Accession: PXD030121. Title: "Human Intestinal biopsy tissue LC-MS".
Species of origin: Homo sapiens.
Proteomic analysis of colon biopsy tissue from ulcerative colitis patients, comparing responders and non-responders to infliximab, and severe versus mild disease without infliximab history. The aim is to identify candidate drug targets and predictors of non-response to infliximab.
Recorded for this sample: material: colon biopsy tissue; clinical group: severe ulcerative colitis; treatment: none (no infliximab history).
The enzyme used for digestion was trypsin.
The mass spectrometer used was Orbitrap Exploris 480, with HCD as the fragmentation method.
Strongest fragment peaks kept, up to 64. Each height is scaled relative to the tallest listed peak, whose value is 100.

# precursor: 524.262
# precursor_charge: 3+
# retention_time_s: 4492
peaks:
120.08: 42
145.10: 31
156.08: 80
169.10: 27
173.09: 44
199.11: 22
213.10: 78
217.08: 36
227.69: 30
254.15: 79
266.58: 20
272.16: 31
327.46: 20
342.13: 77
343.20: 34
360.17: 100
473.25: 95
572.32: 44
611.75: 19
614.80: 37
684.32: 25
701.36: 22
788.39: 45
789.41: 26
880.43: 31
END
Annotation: 156.08 -> y1 +H, 213.10 -> y2 +G, 360.17 -> y3 +F, 473.25 -> y4 +I, 572.32 -> y5 +V, 701.36 -> y6 +E, 788.39 -> y7 +S, 614.80 -> y11 2+, 173.09 -> b2 +AT, 272.16 -> b3 +V, 343.20 -> b4 +A, 684.32 -> b7 +PED, 254.15 -> b3-H2O, 145.10 -> a2, 169.10 -> int. AP, 217.08 -> int. SE, 342.13 -> int. PED, 120.08 -> immonium F
ID: ATVAPEDVSEVIFGH, probability 0.99
Modified residues: none
Chemical formula: C70H107N17O24
Organism: Homo sapiens
Neutral mass: 1569.764 Da
Peptide ends: one end was not made by the enzyme